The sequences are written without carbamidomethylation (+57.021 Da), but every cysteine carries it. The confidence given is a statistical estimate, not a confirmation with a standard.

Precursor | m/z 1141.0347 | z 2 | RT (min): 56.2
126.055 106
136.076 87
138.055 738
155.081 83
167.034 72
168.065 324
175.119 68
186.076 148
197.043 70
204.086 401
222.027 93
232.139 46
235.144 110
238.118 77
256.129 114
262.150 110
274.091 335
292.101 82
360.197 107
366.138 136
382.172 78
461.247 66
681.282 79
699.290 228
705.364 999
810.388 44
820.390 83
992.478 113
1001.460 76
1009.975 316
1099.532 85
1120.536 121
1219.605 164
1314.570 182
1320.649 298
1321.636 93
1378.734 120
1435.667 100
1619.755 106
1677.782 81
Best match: YVPGTSGPSN(+0.98)TVQTADPFTGAGR (confidence 0.98)
Molecular formula: C98H149N27O36 | Calculated monoisotopic mass: 2280.0659 Da | Precursor mass error: -4.8 ppm | Bond coverage: 13 of 22 | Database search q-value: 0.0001 | Protein: Phospholipase A-2-activating protein (Plaa, P27612) | Location: 477-499 | Organism: Mus musculus | Measured neutral mass: 2280.055 Da | Stretches of unproven order: Y1-V2, G4-G7, P8-S9, T14-A15, P17-F18, T19-A21
Ions assigned:
y1: 175.119
y2: 232.139
y5: 461.247
y7: 705.364
y8: 820.390
y10: 992.478
y11: 1120.536
y12: 1219.605
y13: 1320.649
y14: 1435.667
y16: 1619.755
y16^2: 810.388
y21^2: 1009.975
b3: 360.197
y21-NH3^2: 1001.460
a2: 235.144
internal-PG: 155.081
internal-PGT-H2O: 238.118
internal-PGT: 256.129
Imm-Y: 136.076

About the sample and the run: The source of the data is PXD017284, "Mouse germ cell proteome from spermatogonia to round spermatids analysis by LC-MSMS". The biological source of the sample is Mus musculus. Experimental condition: material: male germ cells; fraction: fraction 2. Proteins were cut into peptides with trypsin. Fragmentation was carried out by HCD, with Q Exactive HF as the instrument.